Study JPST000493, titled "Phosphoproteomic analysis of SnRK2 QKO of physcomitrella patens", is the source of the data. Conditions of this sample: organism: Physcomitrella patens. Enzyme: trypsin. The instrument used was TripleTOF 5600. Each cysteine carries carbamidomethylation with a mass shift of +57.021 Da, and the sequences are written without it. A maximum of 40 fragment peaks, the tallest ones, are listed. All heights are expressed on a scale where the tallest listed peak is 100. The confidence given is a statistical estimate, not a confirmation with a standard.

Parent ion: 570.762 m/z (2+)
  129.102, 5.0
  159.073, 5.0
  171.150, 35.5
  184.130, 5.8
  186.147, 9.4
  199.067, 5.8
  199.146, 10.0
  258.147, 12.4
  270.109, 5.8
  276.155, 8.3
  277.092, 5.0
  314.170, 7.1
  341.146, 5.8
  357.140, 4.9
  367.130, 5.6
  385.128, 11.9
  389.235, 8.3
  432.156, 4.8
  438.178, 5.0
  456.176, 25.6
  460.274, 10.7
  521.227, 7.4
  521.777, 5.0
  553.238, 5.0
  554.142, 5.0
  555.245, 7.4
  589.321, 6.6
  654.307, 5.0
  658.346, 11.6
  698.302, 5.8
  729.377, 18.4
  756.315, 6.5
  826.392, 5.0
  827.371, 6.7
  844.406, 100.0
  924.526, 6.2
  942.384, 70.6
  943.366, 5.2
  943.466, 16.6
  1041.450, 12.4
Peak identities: 129.102 y1-H2O; 171.150 a2; 199.146 b2; 258.147 y2-H2O; 276.155 y2; 314.170 b3; 389.235 y3; 460.274 y4; 521.227 y9 2+; 521.777 parent-H3PO4 2+; 589.321 y5; 654.307 b7-H3PO4; 658.346 y6-H3PO4; 729.377 y7-H3PO4; 756.315 y6; 844.406 y8-H3PO4; 942.384 y8; 943.466 y9-H3PO4; 1041.450 y9
Shortlist: {"VVDAS[Phospho]EAIEK": "99%"}
Modifications: phosphorylation on S5
Elemental formula: C45H78N11O21P
Monoisotopic mass: 1139.5111 Da
Explained intensity: 71%
Cleavages seen: 8 of 9
Precursor neutral mass: 1139.509 Da
Order not shown by the fragments: E9-K10